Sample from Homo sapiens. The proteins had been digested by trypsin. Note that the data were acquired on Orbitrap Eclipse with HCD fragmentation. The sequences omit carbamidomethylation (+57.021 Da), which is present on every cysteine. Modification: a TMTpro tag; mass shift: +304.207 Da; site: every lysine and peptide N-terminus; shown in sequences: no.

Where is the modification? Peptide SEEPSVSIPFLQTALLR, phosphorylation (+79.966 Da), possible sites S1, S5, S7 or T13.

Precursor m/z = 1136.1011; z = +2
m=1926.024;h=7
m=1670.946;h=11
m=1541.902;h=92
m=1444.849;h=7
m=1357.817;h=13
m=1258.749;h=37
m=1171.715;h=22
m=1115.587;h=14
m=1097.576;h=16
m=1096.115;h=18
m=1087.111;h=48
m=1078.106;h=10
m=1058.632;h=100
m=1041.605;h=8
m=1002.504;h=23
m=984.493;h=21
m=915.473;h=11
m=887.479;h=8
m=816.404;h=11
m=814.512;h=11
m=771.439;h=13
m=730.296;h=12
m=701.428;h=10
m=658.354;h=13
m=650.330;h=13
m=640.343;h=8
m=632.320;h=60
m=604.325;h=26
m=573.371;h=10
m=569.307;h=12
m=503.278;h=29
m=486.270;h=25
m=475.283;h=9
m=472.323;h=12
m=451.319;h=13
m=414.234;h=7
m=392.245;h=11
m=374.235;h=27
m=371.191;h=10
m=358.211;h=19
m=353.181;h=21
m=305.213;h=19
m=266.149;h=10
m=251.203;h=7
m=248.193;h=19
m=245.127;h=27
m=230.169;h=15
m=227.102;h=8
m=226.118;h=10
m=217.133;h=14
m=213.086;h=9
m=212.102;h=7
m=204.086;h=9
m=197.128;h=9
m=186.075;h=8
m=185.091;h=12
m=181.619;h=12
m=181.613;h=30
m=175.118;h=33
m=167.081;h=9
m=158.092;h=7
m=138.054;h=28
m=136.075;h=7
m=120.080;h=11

The ions b3 at 730.296, y14 at 1541.902 and y15 at 1670.946 fit S1 and not S5. The ion evidence from y11 at 1258.749, y12 at 1357.817 and y14 at 1541.902 matches a modified S1 and not a modification on S7. The evidence from y9 at 1058.632, y11 at 1258.749 and y14 at 1541.902 fits S1 and not T13. The site is S1: S(ph)EEPSVSIPFLQTALLR.

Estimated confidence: 99%
Fragment annotation: 120.08 = imm(F), 158.09 = y1-NH3, 167.08 = internal PS-H2O, 175.12 = y1, 185.09 = internal PS, 217.13 = internal PF-CO, 227.10 = internal EP, 245.13 = internal PF, 305.21 = cleaved tag, 358.21 = internal IPF, 371.19 = internal PSVS, 414.23 = internal LQTA, 472.32 = y4, 486.27 = internal PFLQ, 503.28 = b2-H3PO4, 573.37 = y5, 632.32 = b3-H3PO4, 658.35 = internal PFLQTA, 701.43 = y6, 730.30 = b3, 814.51 = y7, 816.40 = b5-H3PO4, 915.47 = b6-H3PO4, 1002.50 = b7-H3PO4, 1041.61 = y9-NH3, 1058.63 = y9, 1087.11 = parent-H3PO4++, 1115.59 = b8-H3PO4, 1171.72 = y10, 1258.75 = y11, 1357.82 = y12, 1444.85 = y13, 1541.90 = y14, 1670.95 = y15